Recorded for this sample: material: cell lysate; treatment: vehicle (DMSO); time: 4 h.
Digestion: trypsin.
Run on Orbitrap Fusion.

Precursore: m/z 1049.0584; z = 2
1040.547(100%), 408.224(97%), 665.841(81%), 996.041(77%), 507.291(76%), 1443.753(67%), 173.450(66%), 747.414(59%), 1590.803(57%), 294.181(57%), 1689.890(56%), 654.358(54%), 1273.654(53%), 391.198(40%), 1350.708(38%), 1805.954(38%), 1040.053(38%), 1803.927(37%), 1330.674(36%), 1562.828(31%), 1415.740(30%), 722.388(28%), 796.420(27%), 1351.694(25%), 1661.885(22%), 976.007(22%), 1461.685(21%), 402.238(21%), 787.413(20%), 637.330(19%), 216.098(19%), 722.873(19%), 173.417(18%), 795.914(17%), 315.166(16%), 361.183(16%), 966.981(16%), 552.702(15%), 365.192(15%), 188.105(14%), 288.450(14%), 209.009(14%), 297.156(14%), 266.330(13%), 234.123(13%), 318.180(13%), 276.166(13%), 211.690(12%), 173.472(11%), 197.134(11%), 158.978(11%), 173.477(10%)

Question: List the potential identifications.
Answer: NTVYLRPETAQGIFVNFK
Match probability: 99%

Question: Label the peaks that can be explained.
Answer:
y2: 294.181
y3: 408.224
y4: 507.291
y5: 654.358
y12: 1350.708
b2: 216.098
b3: 315.166
b6: 747.414
b11: 1273.654
b11^2+: 637.330
b12: 1330.674
b12^2+: 665.841
b13: 1443.753
b13^2+: 722.388
b14^2+: 795.914
b15: 1689.890
b16: 1803.927
b17^2+: 976.007
y3-17: 391.198
b3-18: 297.156
a2: 188.105
p-18^2+: 1040.053
p-17^2+: 1040.547
GIF internal: 318.180
b14^2+ isotope: 796.420

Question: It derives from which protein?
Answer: Glycine--tRNA ligase (glyQS, C0CX31, [Clostridium] asparagiforme), residues 167 to 184; number of other genes with the same peptide: 2.

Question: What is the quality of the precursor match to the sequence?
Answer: The calculated m/z comes out at 1049.0600, for an error of -1.5 ppm.